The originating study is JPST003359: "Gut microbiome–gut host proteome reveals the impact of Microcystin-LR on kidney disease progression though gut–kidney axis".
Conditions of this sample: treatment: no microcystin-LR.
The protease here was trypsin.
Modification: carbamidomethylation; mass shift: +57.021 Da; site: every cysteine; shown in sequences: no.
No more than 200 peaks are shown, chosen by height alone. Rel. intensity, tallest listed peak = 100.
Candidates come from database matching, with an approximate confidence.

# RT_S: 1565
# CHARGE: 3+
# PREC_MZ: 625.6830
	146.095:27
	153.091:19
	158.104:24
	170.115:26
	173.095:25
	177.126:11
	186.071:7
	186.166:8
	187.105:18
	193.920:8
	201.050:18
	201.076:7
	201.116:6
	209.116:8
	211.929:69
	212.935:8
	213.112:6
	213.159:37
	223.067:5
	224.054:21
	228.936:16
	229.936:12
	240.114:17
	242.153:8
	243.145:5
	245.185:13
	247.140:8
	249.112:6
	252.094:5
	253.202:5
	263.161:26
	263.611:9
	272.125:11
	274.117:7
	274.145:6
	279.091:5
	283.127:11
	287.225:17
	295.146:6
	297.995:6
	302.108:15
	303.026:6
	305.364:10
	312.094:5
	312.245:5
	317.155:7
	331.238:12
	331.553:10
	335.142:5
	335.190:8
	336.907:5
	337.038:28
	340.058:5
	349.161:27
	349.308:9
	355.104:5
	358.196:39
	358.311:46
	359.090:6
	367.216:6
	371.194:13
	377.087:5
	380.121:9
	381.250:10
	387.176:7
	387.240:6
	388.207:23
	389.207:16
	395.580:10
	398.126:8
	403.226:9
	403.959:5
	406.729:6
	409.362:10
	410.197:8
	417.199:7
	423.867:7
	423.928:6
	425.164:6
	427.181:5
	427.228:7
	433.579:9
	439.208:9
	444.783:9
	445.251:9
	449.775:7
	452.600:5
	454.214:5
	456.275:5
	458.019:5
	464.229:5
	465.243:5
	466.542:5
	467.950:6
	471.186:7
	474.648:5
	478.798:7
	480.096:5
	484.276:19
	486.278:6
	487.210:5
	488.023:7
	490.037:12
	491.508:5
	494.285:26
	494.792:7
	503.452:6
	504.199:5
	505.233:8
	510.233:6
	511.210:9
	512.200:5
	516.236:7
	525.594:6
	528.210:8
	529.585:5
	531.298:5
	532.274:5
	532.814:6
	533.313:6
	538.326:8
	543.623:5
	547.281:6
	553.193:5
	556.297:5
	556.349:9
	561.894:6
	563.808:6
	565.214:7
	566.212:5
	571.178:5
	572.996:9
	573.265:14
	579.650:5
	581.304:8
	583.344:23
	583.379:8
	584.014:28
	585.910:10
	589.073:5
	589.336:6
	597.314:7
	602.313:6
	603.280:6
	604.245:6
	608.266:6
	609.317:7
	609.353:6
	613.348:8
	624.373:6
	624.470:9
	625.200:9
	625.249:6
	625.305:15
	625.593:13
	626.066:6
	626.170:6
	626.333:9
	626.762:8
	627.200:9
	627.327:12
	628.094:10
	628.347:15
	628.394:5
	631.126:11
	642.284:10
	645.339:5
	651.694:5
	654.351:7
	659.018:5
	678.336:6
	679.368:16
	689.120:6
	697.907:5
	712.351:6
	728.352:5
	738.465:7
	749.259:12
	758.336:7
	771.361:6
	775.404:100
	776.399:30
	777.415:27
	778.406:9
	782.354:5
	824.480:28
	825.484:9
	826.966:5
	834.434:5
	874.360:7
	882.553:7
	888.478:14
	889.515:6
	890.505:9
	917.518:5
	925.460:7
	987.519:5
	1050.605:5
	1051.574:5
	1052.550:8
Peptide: VLVDGVLQYLPFQAAGGK (confidence 90%)
Mods: none
Chemical formula: C88H139N21O24
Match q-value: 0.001
Order not fixed by the main ion series: V1-L2, V3-G5, L7-Q8, P11-Q13, A14-K18
Explained peaks: 187.105 -> y2-17, 213.159 -> b2, 243.145 -> y3-18, 388.207 -> y8(2+), 403.226 -> y5, 456.275 -> a5, 484.276 -> b5, 583.344 -> b6, 775.404 -> y8, 824.480 -> b8, 825.484 -> b8 isotope, 888.478 -> y9